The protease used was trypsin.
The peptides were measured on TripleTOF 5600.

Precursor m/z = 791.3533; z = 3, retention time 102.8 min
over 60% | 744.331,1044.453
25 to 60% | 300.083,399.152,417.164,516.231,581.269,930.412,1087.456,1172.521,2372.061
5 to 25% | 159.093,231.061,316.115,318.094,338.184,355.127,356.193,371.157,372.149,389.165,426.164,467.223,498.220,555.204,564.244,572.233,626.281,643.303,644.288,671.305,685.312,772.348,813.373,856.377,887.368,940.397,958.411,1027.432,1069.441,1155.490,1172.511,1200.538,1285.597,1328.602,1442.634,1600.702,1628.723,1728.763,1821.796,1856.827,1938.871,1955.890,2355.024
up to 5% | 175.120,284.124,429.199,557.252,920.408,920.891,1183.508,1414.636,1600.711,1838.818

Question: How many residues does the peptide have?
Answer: 19 residues in total.

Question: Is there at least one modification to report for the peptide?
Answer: Negative.

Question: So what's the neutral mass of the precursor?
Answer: The expression (m/z − 1.00728) × 3 evaluates to 2371.038 Da.

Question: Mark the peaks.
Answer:
y1 175.12
y2 338.18
y3 467.22
y4 581.27
y5 744.33
y6 930.41
y7 1044.45
y8 1172.51
y9 1285.60
y9²⁺ 643.30
y10 1414.64
y12 1600.70
y13 1728.76
y14 1856.83
y15 1955.89
b2 231.06
b3 318.09
b4 417.16
b5 516.23
b6 644.29
b7 772.35
b8 887.37
b9 958.41
b10 1087.46
b11 1200.54
b12 1328.60
b13 1442.63
b14 1628.72
y4-NH3 564.24
y7-NH3 1027.43
y8-NH3 1155.49
y13-NH3²⁺ 856.38
y14-H2O 1838.82
y14-NH3²⁺ 920.41
y15-NH3 1938.87
b3-H2O 300.08
b4-H2O 399.15
b5-H2O 498.22
b6-H2O 626.28
b9-H2O 940.40
b10-H2O 1069.44
b11-NH3 1183.51
a4 389.17
int DAE 316.12
int VQQ 356.19
int QQD 372.15
int DAEL 429.20
immonium W 159.09

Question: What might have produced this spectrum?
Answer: DDSVVQQDAELQNWYNEYR
Conf.: 0.99
Next best: n/a